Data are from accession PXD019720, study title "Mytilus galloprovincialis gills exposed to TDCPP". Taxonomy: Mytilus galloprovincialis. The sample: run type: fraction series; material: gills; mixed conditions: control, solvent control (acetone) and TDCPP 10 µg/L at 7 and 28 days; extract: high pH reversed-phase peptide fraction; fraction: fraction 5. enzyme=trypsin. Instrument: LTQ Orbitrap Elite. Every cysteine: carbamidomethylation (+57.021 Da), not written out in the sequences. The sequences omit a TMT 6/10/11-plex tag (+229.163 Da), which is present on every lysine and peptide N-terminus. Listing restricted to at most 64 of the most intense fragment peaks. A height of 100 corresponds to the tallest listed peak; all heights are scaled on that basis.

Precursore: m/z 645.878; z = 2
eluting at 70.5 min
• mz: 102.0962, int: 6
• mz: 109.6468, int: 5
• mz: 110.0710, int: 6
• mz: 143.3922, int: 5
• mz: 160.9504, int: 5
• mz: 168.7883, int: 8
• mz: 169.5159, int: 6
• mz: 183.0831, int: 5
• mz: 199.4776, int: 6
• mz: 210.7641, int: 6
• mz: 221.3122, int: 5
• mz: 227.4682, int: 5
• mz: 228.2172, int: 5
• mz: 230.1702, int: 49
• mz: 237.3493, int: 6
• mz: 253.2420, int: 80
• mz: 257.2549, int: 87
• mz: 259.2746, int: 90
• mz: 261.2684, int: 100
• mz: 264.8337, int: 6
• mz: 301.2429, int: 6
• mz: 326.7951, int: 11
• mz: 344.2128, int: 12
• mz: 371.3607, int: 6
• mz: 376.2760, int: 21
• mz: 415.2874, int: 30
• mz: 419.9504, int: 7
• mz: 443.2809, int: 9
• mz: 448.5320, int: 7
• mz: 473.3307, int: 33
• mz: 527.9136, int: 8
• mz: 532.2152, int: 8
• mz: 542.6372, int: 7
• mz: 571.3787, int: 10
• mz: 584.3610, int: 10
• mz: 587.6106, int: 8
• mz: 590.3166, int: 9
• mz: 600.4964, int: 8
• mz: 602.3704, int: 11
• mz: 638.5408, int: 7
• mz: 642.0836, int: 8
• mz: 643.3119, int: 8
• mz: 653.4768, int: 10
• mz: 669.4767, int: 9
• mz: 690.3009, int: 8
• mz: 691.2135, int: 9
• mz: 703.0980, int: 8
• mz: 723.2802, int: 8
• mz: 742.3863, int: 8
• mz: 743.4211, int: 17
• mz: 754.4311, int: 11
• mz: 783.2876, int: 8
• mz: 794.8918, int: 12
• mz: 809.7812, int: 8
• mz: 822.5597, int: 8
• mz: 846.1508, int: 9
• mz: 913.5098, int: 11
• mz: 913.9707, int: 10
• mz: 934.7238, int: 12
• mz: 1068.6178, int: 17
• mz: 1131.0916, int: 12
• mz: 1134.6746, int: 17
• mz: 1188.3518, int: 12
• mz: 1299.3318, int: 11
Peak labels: 376.2760 (y1 +K), 473.3307 (y2 +P), 602.3704 (y3 +E), 344.2128 (b1 +N), 443.2809 (b2 +V), 590.3166 (b3 +M(+15.99)), 584.3610 (y3-H2O), 754.4311 (b5-CH4SO), 415.2874 (a2), 230.1702 (whole tag)
Best match: NVM(+15.99)VEPK (confidence 0.90)
PTMs: oxidation on M3
Calculated mass: 1289.7419 Da
Explained intensity: 20%
Residues whose order the peaks leave open: none